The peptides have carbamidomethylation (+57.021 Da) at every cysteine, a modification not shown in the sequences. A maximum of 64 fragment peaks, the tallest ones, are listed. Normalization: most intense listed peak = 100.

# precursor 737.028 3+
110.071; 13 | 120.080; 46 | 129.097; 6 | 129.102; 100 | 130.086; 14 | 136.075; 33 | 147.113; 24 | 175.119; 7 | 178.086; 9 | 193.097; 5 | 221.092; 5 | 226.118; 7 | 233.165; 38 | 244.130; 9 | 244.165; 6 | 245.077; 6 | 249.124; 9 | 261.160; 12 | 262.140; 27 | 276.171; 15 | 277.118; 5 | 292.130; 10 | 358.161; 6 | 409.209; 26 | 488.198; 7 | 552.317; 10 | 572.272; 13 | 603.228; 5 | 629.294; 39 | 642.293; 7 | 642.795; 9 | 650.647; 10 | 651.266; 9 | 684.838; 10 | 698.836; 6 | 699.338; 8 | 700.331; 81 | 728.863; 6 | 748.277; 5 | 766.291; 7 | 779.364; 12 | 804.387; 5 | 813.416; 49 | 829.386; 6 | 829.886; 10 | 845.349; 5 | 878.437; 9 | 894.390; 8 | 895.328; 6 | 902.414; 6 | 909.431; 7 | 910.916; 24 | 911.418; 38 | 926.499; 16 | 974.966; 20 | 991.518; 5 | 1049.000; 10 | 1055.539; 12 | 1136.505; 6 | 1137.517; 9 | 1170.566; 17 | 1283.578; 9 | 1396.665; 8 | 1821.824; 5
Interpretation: IFKYDEDKDELIAGYFDK
How sure: uncertain
Other possibilities: LFKYDEDKDELIAGYFDK - uncertain
These differ only by I and L, which have the same mass.
Precursor neutral mass: 2208.062 Da
Peak labels for the first candidate:
mz,ion
120.080,imm F
129.102,y1-H2O
130.086,y1-NH3
136.075,imm Y
147.113,y1
193.097,internal GY-CO
221.092,internal GY
233.165,a2
244.130,y2-H2O
245.077,internal DE
261.160,b2
262.140,y2
276.171,internal FK
292.130,internal AGY
358.161,internal DEL
409.209,y3
488.198,internal DEDK
552.317,b4
572.272,y4
629.294,y5
642.293,b10^2
642.795,b10^2+i
698.836,b11^2
699.338,y17^3
700.331,y6
779.364,b6-NH3
813.416,y7
829.386,y14^2
829.886,y14^2+i
894.390,b7-NH3
910.916,y15^2
911.418,b7
926.499,y8
974.966,y16^2
1055.539,y9
1137.517,b9-NH3
1170.566,y10
1283.578,b10
1396.665,b11

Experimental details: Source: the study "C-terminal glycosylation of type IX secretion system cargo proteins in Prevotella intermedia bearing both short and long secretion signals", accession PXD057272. The sample was sourced from Prevotella intermedia ATCC 25611 = DSM 20706. Recorded for this sample: strain: ATCC 25611; medium: brain-heart infusion and tryptic soy broth with hemin, vitamin K and cysteine; time: 24 h growth. Enzyme used for proteolysis: trypsin. The experiment used Orbitrap Fusion Lumos as its mass spectrometer.